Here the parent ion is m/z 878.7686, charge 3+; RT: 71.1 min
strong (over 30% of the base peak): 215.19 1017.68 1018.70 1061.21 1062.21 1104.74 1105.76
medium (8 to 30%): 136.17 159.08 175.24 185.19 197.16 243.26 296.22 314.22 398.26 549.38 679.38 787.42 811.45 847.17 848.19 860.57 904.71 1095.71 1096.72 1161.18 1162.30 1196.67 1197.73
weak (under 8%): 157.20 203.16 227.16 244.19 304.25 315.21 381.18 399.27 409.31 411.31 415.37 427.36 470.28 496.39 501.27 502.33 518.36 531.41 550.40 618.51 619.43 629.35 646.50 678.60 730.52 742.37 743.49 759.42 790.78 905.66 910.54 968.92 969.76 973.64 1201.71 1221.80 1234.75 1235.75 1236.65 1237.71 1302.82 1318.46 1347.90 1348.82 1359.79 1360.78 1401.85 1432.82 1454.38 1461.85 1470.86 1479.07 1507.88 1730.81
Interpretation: ELALSSPEDLTQDFEELKREER
Reliability: confident
Modified residues: none
Precursor mass error: +0.7 ppm
Intensity explained: 50%
Bond coverage: 12 of 21
Protein: Microtubule-associated protein 1A (Map1a, Q9QYR6)
Location: 522-543
Protein's organism: Mus musculus
Order not shown by the fragments: E1-L2, T11-D13, F14-E20
Peak identities:
157.20 → y1-H2O
175.24 → y1
215.19 → a2
243.26 → b2
296.22 → b3-H2O
304.25 → y2
314.22 → b3
409.31 → b4-H2O
415.37 → y3-H2O
427.36 → b4
496.39 → b5-H2O
618.51 → y9²⁺
790.78 → y12²⁺
847.17 → y13²⁺
904.71 → y14²⁺
968.92 → y15²⁺
1017.68 → y16²⁺
1061.21 → y17²⁺
1095.71 → y18-H2O²⁺
1104.74 → y18²⁺
1161.18 → y19²⁺
1196.67 → y20²⁺
1221.80 → b21-H2O²⁺
1235.75 → y9
1236.65 → y9 isotope

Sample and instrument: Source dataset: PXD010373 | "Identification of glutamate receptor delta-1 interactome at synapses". The sample material stems from Mus musculus. Recorded for this sample: strain: Swiss; material: brain synaptic membrane fraction; time: postnatal day 15; extract: immunoprecipitation, on-bead tryptic digest. Digestion: trypsin. The instrument in this experiment was Orbitrap Fusion Lumos; ions were fragmented by HCD. MS2 resolution: low (0.5 m/z tolerance).